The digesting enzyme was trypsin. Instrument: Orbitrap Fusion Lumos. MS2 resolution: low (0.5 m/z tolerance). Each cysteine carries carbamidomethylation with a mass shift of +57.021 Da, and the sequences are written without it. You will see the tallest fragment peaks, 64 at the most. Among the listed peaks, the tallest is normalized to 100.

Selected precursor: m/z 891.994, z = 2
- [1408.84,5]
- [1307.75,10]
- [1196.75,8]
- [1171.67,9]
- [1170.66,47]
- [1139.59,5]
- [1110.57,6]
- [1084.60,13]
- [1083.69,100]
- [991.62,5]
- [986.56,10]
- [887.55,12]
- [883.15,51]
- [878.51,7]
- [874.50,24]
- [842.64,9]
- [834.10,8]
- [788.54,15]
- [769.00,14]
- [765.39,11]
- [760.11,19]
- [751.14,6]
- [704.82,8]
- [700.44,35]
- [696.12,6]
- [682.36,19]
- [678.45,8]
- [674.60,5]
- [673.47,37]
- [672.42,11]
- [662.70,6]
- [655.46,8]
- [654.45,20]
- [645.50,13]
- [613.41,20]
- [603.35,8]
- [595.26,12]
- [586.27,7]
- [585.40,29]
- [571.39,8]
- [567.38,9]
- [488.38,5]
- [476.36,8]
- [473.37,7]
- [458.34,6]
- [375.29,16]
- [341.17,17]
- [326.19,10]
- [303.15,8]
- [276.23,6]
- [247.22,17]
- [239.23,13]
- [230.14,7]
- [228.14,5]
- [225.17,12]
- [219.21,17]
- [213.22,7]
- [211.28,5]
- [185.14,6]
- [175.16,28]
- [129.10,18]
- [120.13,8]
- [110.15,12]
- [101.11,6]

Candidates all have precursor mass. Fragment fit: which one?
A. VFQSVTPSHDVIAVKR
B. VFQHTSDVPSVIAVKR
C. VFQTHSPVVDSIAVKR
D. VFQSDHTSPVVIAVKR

Answer: C
b and y ion matches: 12 for A, 15 for B, 23 for C and 11 for D.

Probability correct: 99%
Assigned peaks: 1083.69 is y10, 883.15 is prec-H2O++, 1170.66 is y11, 673.47 is y6, 700.44 is b6, 585.40 is a5, 175.16 is y1, 654.45 is y12++, 613.41 is b5, 760.11 is y14-H2O++, 682.36 is b6-H2O, 247.22 is b2, 219.21 is a2, 375.29 is b3, 788.54 is y7, 769.00 is y14++, 1084.60 is y10 iso1, 645.50 is y12-H2O++, 110.15 is Imm-H, 595.26 is b5-H2O, 887.55 is y8, 672.42 is a6, 986.56 is y9, 1307.75 is y12, 1171.67 is y11 iso1, 842.64 is y15++, 476.36 is b4, 120.13 is Imm-F, 303.15 is y2, 473.37 is y4, 878.51 is b8-H2O, 230.14 is b2-NH3, 1110.57 is b10, 696.12 is y13-H2O++, 458.34 is b4-H2O, 674.60 is y6 iso1, 1408.84 is y13